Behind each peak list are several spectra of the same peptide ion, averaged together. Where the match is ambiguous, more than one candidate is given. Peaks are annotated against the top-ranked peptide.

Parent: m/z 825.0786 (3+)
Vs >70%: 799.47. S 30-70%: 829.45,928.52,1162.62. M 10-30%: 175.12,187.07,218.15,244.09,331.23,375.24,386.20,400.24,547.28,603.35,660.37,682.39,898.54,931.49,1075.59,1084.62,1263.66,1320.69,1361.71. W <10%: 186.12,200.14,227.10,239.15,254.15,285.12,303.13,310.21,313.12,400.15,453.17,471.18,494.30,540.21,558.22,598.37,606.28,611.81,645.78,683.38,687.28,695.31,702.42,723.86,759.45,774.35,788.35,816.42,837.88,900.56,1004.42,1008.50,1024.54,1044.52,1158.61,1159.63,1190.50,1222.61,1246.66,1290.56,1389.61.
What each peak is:
175.12: y1
186.12: b2
239.15: b3-H2O
375.24: y3
386.20: b4
400.24: y7++
603.35: y5
645.78: b12++
695.31: b13++
702.42: y6
788.35: b14++
799.47: y7
837.88: b15++
898.54: y8
1044.52: y18++
1084.62: y9
1290.56: b12
1389.61: b13
Sequence: GKAEPGDKTMC(cam)DVWVPVVESLR (0.90)
Mods: carbamidomethylation on C11 | Chemical formula: C107H173N29O34S2 | Protein: PEP-dependent dihydroxyacetone kinase, ADP-binding subunit DhaL (dhaL, P76014) | Residues: 121-142 | Organism: Escherichia coli

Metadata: Origin (species): Escherichia coli. Peptide fragmentation: HCD.